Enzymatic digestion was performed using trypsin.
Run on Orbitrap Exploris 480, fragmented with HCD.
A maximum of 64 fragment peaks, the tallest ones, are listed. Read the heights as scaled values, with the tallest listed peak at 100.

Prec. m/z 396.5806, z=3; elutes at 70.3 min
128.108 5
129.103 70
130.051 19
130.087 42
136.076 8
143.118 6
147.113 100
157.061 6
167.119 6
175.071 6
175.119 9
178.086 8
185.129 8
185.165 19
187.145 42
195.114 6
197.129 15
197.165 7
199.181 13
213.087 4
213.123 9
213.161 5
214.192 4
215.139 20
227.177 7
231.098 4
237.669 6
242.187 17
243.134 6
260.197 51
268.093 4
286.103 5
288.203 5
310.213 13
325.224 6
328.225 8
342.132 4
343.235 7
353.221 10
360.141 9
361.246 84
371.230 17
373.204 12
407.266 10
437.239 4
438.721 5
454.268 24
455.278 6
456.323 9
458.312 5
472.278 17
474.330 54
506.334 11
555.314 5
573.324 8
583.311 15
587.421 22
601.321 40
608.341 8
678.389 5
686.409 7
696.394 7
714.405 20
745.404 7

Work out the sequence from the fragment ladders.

The 3+ precursor ion, m/z 396.5806, has neutral mass 1186.720 Da.

Here is the y series, read from the C-terminus and starting from water plus a proton (19.018):
y1 147.113: +128.095 = K
y2 260.197: +113.084 = L/I
y3 361.246: +101.049 = T
y4 474.330: +113.084 = L/I
From: last y ion; to: whole peptide (MH+); difference: 713.40 = a gap of unknown composition

From a start of one proton (1.007), the b ions read from the N-terminal end:
b2 242.187: +241.180 = possibly K + L/I
b3 371.230: +129.043 = E
b4 472.278: +101.048 = T
b5 601.321: +129.043 = E
b6 714.405: +113.084 = L/I

Result: (241.180 Da)ETELLTLK, incomplete where a mass is shown. Any L could be I.

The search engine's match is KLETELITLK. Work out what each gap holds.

KL weighs 241.179, for the gap of 241.180.
Whole peptide: calculated 1186.717 Da, measured 1186.720.

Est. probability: 99%
Assignments: y1-H2O (129.103), y1-NH3 (130.087), y1 (147.113), int(IT-CO) (187.145), int(IT-H2O) (197.129), int(LI-CO) (199.181), int(ET-H2O) (213.087), a2 (214.192), int(IT) (215.139), int(LI) (227.177), int(ET) (231.098), y4++ (237.669), b2 (242.187), int(LE) (243.134), y2 (260.197), int(LIT-H2O) (310.213), int(LIT) (328.225), int(ETE-H2O) (342.132), a3 (343.235), b3-H2O (353.221), int(ETE) (360.141), y3 (361.246), b3 (371.230), b4-H2O (454.268), y4-H2O (456.323), b4 (472.278), y4 (474.330), a5 (573.324), b5-H2O (583.311), b5 (601.321), a6 (686.409), b6-H2O (696.394), b6 (714.405)